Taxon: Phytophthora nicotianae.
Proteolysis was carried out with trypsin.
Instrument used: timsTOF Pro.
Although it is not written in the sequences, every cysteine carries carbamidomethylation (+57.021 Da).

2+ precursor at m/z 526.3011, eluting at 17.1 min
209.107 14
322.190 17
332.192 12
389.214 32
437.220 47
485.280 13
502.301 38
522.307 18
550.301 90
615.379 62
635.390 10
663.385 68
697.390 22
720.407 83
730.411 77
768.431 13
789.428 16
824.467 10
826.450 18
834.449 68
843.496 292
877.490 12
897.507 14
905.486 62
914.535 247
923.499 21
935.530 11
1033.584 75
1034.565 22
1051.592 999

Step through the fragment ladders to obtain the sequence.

Precursor at m/z 526.3011 and 2+, hence neutral mass 1050.588 Da.

y series, C-terminal end first, starting from the mass of water plus a proton (19.018):
y? 332.192: +313.174 = an unassigned stretch
y? 389.214: +57.022 = G
y? 502.301: +113.087 = L/I
y? 615.379: +113.078 = L/I
y? 730.411: +115.032 = D
y? 843.496: +113.085 = L/I
y? 914.535: +71.039 = A
Subtract the last y ion from the whole peptide (MH+): 137.06 = H

The b ions, taken from the N-terminus, build up from a proton (1.007):
b2 209.107: +208.100 = a gap, perhaps A + H
b3 322.190: +113.083 = L/I
b4 437.220: +115.030 = D
b5 550.301: +113.081 = L/I
b6 663.385: +113.084 = L/I
b7 720.407: +57.022 = G
b8 834.449: +114.042 = N
b9 905.486: +71.037 = A
Final b -> MH+ less water: 128.10 = K

The match is HALDILGNAK (calculated mass 1050.582 Da). The masses do not tell L from I, so that choice is not read from the ladders.

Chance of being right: 99%
Peaks accounted for: {"1051.592": "parent+", "843.496": "y8+", "914.535": "y9+", "550.301": "b5+", "720.407": "b7+", "730.411": "y7+", "663.385": "b6+", "834.449": "b8+", "615.379": "y6+", "905.486": "b9+", "437.220": "b4+", "502.301": "y5+", "389.214": "y4+", "522.307": "a5+", "322.190": "b3+", "897.507": "y9-NH3+", "209.107": "b2+", "877.490": "a9+", "332.192": "y3+", "635.390": "a6+"}